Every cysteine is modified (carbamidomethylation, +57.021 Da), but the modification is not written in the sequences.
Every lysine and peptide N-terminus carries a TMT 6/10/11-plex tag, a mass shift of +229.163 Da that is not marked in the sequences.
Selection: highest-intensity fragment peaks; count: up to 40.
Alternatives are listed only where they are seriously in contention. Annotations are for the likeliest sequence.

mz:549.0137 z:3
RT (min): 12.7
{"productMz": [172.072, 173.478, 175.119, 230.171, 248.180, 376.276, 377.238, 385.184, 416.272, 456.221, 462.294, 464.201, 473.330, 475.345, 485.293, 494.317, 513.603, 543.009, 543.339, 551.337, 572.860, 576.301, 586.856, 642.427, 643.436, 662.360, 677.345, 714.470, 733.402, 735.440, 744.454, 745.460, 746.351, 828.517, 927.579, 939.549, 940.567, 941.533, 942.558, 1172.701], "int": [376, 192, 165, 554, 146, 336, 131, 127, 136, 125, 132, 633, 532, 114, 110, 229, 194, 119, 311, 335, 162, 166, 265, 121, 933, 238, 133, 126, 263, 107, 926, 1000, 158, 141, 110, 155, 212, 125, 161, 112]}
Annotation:
mz,ion
376.276,y1+
473.330,y2+
494.317,b5++
551.337,b6++
1172.701,b7+
586.856,b7++
543.009,precursor-H2O+++
543.339,precursor-NH3+++
230.171,intact tag
ID: LKGTENAPK
Posterior probability: 0.98
Close rivals: none close
PTMs: only the fixed ones | Elemental formula: C65[13C]12H132N15[15N]3O20 | Calculated mass: 1644.0179 Da | Bonds covered: 4 of 8 | Source protein: arginine--tRNA ligase (CHLRE_03g143887v5, A0A2K3DV46) | Species: Chlamydomonas reinhardtii | Precursor neutral mass: 1644.019 Da | Residues the ladder does not order: L1-E5

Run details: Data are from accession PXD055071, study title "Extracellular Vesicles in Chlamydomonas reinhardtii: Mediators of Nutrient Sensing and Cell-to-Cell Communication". The sample derives from Chlamydomonas reinhardtii. Proteins were subjected to digestion with trypsin. For these measurements the instrument was Orbitrap Fusion and fragmentation was done by HCD.